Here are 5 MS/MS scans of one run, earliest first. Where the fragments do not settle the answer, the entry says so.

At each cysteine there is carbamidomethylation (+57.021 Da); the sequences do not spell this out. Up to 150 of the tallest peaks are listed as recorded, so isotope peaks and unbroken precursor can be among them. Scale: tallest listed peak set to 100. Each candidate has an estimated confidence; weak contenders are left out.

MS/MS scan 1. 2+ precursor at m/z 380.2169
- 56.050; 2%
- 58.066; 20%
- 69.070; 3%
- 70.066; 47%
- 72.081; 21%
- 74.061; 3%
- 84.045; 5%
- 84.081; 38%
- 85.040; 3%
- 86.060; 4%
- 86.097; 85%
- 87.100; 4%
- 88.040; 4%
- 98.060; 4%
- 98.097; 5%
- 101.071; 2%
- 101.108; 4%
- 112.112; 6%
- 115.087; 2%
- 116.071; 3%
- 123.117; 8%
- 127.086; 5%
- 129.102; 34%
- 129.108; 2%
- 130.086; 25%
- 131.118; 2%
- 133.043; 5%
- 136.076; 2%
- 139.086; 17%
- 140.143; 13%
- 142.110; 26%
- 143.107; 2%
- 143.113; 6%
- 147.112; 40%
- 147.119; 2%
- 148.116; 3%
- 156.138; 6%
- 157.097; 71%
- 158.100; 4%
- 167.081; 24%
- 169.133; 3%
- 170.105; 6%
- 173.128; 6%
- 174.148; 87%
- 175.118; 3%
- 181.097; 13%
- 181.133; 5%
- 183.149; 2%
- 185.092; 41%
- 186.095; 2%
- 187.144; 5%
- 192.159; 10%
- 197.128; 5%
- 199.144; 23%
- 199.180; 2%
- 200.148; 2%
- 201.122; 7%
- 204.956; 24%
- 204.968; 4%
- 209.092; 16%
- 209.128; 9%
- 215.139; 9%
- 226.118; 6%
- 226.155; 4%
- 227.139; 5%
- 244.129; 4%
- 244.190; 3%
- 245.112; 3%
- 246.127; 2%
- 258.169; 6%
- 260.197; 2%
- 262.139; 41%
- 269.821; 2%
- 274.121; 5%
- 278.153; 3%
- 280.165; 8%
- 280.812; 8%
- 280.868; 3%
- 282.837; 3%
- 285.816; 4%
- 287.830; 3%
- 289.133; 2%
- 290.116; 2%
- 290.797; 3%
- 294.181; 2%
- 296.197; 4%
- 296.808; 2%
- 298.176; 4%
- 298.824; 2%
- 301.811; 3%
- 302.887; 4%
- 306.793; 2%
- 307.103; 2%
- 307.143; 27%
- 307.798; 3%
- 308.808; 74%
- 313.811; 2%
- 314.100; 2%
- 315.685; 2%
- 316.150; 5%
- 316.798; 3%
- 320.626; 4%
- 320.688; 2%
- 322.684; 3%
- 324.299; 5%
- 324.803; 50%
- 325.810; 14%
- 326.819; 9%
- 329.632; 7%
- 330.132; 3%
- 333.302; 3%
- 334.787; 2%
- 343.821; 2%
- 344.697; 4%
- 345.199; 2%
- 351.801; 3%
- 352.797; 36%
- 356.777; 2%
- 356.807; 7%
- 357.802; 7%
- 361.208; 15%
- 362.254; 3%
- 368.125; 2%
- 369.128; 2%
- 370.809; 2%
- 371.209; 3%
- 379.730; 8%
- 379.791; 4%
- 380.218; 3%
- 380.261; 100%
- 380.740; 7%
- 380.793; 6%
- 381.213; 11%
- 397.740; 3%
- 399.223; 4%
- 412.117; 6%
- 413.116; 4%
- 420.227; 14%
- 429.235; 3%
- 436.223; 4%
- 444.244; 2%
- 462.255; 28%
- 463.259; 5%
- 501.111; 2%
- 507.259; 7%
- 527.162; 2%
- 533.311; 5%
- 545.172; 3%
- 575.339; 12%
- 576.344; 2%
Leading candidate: (+26.02)-ASLTVDK 0.85; something else 0.15
Calculated monoisotopic mass: 758.4174 Da | Intensity explained: 39% | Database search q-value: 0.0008
Marked peaks: y1 147.112 | y2 262.139 | y3 361.208 | y4 462.255 | y5 575.339 | b1 98.060 | b2 185.092 | b3 298.176 | b4 399.223 | y1-H2O 129.102 | y1-NH3 130.086 | y2-H2O 244.129 | y2-NH3 245.112 | y4-H2O 444.244 | y6-H2O^2 322.684 | b2-H2O 167.081 | b3-H2O 280.165 | a1 70.066 | a2 157.097 | precursor-H2O^2 371.209 | precursor^2 380.218 | internal-TVD 316.150 | internal-LTVD 429.235 | immonium V 72.081 | immonium T 74.061 | immonium K-NH3 84.081 | immonium L/I 86.097 | immonium D 88.040 | immonium K 101.108 | immonium L/I 13C 87.100 | y1 13C 148.116 | a2 13C 158.100 | b2 13C 186.095 | y4 13C 463.259 | y5 13C 576.344

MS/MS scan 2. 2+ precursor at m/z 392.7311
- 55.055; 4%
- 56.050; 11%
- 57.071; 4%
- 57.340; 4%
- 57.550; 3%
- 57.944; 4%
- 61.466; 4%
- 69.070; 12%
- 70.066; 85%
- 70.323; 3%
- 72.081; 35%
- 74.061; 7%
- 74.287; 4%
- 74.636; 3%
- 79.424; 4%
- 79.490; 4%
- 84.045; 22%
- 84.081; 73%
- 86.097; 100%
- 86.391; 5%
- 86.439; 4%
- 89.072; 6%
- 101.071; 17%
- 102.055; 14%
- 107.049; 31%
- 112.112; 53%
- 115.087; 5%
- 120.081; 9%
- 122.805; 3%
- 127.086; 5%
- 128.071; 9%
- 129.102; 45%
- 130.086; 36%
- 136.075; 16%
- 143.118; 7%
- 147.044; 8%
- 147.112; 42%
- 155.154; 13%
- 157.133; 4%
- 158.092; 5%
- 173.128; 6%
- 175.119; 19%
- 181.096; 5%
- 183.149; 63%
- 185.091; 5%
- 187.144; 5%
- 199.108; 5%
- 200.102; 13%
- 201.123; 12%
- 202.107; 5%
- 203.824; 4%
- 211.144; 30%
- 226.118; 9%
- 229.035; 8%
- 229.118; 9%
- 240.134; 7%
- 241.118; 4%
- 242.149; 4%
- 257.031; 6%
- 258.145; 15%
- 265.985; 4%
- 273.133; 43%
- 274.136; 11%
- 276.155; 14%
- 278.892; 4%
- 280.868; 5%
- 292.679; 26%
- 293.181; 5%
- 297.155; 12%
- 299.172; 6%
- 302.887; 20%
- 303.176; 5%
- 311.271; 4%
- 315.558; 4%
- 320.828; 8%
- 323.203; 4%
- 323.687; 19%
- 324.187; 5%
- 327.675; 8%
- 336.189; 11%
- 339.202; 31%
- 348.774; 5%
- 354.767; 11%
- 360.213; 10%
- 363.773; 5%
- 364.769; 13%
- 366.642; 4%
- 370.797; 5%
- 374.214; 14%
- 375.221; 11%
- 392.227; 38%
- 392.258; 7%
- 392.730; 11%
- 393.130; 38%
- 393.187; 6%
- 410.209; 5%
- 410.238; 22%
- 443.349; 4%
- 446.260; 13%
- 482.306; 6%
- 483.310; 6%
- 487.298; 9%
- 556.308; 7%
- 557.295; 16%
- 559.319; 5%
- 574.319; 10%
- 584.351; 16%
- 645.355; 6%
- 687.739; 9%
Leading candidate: (+26.02)-IAQAVEK 0.90
Calculated monoisotopic mass: 783.4491 Da | Intensity explained: 45% | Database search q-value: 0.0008
Marked peaks: y1 147.112 | y2 276.155 | y4 446.260 | y5 574.319 | y6 645.355 | b2 211.144 | b3 339.202 | b4 410.238 | y1-H2O 129.102 | y1-NH3 130.086 | y2-H2O 258.145 | y5-H2O 556.308 | y5-NH3 557.295 | a1 112.112 | a2 183.149 | precursor^2 392.730 | internal-QAV 299.172 | immonium V 72.081 | immonium E-H2O 84.045 | immonium K-NH3 84.081 | immonium L/I 86.097 | immonium Q 101.071 | immonium E 102.055

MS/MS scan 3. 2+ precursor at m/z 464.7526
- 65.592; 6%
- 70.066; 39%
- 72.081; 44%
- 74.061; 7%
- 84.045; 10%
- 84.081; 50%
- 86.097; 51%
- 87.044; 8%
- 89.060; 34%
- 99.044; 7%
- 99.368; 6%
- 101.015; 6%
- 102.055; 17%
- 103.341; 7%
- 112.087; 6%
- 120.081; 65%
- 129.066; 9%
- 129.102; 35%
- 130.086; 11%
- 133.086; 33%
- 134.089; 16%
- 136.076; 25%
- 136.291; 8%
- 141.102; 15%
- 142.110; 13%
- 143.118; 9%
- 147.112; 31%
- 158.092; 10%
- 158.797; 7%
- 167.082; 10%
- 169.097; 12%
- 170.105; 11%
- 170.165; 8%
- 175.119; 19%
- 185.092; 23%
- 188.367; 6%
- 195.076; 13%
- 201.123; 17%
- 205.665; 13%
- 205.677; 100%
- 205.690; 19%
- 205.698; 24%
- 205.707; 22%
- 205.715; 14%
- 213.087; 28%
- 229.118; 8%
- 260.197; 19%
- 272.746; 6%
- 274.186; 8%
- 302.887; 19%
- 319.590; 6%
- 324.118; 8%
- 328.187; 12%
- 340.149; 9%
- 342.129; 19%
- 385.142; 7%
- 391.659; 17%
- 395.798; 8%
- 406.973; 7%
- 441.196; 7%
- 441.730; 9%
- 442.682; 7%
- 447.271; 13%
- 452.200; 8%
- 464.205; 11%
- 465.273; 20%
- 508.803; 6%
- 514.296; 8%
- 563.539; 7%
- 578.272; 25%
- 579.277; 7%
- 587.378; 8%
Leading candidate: (+26.02)-EGEVEVLK 0.80; something else 0.20
Marked peaks: y1 147.112 | y2 260.197 | y5 587.378 | b2 213.087 | b3 342.129 | b4 441.196 | y1-H2O 129.102 | y1-NH3 130.086 | b2-H2O 195.076 | b3-H2O 324.118 | a2 185.092 | internal-VEV 328.187 | immonium V 72.081 | immonium E-H2O 84.045 | immonium K-NH3 84.081 | immonium L/I 86.097 | immonium E 102.055

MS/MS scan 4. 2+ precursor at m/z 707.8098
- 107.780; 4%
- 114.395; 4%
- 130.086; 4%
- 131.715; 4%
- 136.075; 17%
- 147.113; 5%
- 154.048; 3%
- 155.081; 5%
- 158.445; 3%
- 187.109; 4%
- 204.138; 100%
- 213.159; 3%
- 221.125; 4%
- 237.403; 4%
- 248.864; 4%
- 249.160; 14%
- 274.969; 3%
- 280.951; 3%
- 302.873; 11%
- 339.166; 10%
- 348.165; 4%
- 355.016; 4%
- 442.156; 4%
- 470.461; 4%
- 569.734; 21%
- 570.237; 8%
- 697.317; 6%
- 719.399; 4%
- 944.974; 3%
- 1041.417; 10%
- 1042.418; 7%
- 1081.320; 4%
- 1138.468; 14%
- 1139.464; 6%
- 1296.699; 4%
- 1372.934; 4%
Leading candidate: IYPGDGDTNYN(+0.98)GK 0.75; something else 0.25
Marked peaks: y1 147.113 | y2 204.138 | y6 697.317 | y10 1041.417 | y11 1138.468 | y11^2 569.734 | y1-NH3 130.086 | y2-NH3 187.109 | a2 249.160 | internal-PG 155.081 | internal-PGDGD 442.156 | immonium Y 136.075 | y11^2 13C 570.237 | y10 13C 1042.418 | y11 13C 1139.464

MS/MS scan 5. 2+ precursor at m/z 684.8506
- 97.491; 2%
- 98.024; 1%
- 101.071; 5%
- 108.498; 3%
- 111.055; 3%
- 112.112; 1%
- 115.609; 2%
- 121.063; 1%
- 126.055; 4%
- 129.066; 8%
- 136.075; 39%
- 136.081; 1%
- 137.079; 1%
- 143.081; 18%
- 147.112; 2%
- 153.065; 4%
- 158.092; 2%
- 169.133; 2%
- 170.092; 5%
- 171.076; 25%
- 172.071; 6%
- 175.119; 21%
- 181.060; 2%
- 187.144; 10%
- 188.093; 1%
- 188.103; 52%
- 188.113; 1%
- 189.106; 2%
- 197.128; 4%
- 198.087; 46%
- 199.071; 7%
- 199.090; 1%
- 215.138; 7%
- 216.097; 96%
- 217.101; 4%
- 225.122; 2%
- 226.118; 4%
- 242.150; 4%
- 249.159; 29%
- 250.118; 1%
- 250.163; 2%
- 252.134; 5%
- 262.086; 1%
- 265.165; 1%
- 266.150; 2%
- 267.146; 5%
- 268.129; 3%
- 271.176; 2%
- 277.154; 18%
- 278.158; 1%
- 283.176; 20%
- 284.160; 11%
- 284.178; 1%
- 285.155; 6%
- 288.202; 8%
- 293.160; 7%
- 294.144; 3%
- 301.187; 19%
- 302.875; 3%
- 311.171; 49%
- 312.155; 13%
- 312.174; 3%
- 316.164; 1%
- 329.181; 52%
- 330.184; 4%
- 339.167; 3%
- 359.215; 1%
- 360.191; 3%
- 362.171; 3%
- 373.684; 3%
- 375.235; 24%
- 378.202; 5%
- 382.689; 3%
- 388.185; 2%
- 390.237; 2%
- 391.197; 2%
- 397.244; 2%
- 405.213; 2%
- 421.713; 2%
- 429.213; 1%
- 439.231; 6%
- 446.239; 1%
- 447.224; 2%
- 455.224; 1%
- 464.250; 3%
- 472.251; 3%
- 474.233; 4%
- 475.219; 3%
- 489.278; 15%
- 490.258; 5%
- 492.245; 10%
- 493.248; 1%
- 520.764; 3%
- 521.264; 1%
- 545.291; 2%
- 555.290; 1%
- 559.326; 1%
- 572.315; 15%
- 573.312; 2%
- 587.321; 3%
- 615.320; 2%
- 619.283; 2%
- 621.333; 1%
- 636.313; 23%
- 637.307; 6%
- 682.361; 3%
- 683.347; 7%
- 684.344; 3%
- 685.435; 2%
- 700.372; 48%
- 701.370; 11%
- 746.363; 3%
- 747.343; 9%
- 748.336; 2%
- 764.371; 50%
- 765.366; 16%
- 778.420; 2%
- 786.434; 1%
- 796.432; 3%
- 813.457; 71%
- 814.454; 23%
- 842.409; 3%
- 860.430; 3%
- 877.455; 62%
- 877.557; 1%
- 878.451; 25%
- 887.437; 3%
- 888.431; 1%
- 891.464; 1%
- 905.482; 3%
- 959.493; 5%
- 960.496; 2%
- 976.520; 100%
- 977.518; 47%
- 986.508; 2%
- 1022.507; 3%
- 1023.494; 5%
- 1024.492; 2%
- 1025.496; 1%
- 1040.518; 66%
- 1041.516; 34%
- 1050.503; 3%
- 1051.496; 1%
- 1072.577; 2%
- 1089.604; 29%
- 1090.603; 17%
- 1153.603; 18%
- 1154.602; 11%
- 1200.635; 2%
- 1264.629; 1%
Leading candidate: NTLYPQM(+31.99)SKVR 0.40; something else 0.60
Marked peaks: y1 175.119 | y7 877.455 | y7^2 439.231 | y8 1040.518 | y8^2 520.764 | y9 1153.603 | b2 216.097 | b3 329.181 | b4 492.245 | y1-NH3 158.092 | y7-NH3 860.430 | y8-H2O 1022.507 | y8-NH3 1023.494 | b2-H2O 198.087 | b2-NH3 199.071 | b3-H2O 311.171 | b3-NH3 312.155 | b4-H2O 474.233 | b4-NH3 475.219 | a2 188.103 | a3 301.187 | a4 464.250 | internal-TL-CO 187.144 | internal-TL-H2O 197.128 | internal-TL 215.138 | internal-PQ 226.118 | internal-LY-CO 249.159 | internal-LY 277.154 | internal-TLY-H2O 360.191 | internal-TLY 378.202 | immonium Q 101.071 | immonium Y 136.075 | immonium Y 13C 137.079 | a2 13C 189.106 | b2-H2O 13C 199.090 | b2 13C 217.101 | internal-LY-CO 13C 250.163 | internal-LY 13C 278.158 | b3-H2O 13C 312.174 | b3 13C 330.184 | b4 13C 493.248 | y8^2 13C 521.264 | y7 13C 878.451 | y8-NH3 13C 1024.492 | y8-NH3 13C2 1025.496 | y8 13C 1041.516 | y9 13C 1154.602

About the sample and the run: Species sampled: Mus musculus. Sample conditions: treatment: IgG control pull-down. The protease here was trypsin. Acquisition details: instrument Q Exactive, fragmentation HCD.